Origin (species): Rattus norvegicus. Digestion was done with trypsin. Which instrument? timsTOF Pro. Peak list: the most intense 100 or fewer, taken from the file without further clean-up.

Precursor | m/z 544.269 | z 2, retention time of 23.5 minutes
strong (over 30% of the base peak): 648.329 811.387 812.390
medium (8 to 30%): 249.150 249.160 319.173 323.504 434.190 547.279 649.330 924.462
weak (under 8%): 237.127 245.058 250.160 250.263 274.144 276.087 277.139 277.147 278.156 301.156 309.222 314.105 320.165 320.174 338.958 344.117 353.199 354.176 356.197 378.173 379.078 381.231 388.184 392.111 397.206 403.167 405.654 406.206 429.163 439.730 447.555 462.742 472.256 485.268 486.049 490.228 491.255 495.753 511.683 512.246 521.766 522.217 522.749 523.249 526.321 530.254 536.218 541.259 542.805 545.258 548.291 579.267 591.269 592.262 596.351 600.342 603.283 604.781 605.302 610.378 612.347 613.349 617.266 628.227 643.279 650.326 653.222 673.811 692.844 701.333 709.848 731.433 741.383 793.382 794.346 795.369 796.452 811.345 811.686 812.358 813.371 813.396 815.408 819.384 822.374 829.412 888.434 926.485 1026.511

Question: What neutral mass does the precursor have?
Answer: Applying (m/z − 1.00728) × 2 yields 1086.523 Da.

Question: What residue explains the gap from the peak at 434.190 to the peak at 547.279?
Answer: The separation is 113.089, consistent with leucine or isoleucine (L/I) at residue mass 113.084.

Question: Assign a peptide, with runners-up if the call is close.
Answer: YIYTIDGSR, 99%

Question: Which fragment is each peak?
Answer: 811.39 y_7 | 812.39 y_7 isotope | 648.33 y_6 | 547.28 y_5 | 649.33 y_6 isotope | 434.19 y_4 | 319.17 y_3 | 249.16 a_2 | 924.46 y_8 | 813.40 y_7 2nd isotope | 793.38 y_7-18 | 541.26 b_4 | 523.25 b_4-18 | 462.74 y_8^2 | 274.14 y_5^2 | 406.21 y_7^2 | 530.25 y_5-17 | 301.16 y_3-18 | 320.17 y_3 isotope

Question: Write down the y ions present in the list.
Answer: y3, y4, y5, y6, y7 and y8.

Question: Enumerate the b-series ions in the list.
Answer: b4.

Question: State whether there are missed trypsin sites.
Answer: Missed cleavages: none.

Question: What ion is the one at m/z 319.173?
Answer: The peak at m/z 319.173 is assigned to y_3, which represents the last 3 residues (GSR), charge 1+.